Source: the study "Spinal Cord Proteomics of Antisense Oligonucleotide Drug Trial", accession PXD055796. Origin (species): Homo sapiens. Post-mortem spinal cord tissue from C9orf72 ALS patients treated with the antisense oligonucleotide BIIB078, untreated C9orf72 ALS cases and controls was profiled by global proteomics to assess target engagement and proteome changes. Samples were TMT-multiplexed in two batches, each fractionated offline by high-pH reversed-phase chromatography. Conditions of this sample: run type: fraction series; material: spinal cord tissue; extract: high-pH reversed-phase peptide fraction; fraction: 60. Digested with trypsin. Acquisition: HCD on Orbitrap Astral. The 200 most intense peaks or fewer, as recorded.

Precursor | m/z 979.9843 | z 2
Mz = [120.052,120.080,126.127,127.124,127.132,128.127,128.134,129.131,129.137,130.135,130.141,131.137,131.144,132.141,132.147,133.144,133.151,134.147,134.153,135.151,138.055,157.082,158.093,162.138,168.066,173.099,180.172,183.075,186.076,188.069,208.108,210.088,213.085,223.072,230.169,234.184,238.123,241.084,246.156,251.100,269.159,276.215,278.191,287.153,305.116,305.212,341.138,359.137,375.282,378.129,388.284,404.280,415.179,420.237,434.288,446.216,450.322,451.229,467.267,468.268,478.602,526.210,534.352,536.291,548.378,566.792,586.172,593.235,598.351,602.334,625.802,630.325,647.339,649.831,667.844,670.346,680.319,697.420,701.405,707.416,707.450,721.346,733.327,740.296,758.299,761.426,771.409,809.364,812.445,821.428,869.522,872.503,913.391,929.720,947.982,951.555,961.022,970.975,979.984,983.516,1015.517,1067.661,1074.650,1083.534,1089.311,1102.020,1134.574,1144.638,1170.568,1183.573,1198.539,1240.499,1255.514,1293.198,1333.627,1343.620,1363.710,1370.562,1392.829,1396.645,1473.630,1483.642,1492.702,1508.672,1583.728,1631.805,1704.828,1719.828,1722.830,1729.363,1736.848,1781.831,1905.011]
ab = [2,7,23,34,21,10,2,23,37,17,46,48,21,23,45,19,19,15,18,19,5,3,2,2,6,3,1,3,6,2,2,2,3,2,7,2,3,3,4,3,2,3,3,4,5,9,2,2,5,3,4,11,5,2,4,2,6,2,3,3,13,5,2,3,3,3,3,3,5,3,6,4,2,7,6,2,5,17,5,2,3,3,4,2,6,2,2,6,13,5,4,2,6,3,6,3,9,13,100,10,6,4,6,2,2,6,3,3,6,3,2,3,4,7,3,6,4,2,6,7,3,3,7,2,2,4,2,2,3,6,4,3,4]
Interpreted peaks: 979.98 p++, 131.14 reporter ion, 130.14 reporter ion, 132.15 reporter ion, 129.14 reporter ion, 127.12 reporter ion, 132.14 reporter ion, 129.13 reporter ion, 126.13 reporter ion, 127.13 reporter ion, 131.14 reporter ion, 135.15 reporter ion, 133.14 reporter ion, 133.15 reporter ion, 134.15 reporter ion, 697.42 y3-CH4SO, 130.14 reporter ion, 134.15 reporter ion, 970.98 p-H2O++, 812.45 y4-CH4SO, 404.28 b1, 128.13 reporter ion, 305.21 cleaved tag, 120.08 imm F, 947.98 p-CH4SO++, 598.35 y2, 821.43 b5, 434.29 y1-NH3, 128.13 reporter ion, 1198.54 b8, 534.35 y2-CH4SO
Assignment: [TMTpro]-VSSENFDDYM[Oxidation]K[TMTpro]
Estimated confidence: 35%
Not ruled out: none